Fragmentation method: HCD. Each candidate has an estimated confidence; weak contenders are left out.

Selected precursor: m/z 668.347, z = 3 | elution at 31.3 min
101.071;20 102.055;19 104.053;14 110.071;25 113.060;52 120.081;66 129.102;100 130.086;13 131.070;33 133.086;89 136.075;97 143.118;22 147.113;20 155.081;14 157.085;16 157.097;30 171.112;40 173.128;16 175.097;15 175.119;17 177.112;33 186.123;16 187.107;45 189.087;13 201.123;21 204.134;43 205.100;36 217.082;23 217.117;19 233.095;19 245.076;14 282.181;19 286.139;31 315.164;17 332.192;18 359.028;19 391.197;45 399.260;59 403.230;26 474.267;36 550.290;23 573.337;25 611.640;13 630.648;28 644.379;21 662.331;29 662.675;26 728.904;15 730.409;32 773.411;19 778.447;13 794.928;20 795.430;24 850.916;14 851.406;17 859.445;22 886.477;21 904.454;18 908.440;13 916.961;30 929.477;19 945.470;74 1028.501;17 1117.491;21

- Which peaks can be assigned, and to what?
  147.113 y1 | 204.134 y2 | 332.192 y3 | 403.230 y4 | 474.267 y5 | 573.337 y6 | 644.379 y7 | 773.411 y8 | 904.454 y9 | 730.409 y14^2 | 794.928 y15^2 | 859.445 y16^2 | 916.961 y17^2 | 611.640 y17^3 | 945.470 y18^2 | 630.648 y18^3 | 171.112 b2 | 286.139 b3 | 550.290 b10^2 | 129.102 y1-H2O | 130.086 y1-NH3 | 186.123 y2-H2O | 187.107 y2-NH3 | 315.164 y3-NH3 | 908.440 y17-NH3^2 | 143.118 a2 | 662.675 prec-NH3^3 | 101.071 imm(Q) | 102.055 imm(E) | 104.053 imm(M) | 795.430 y15^2 M+1

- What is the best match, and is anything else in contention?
  LGDEETVRKAMEAVAAQGK
Chance of being right: 0.99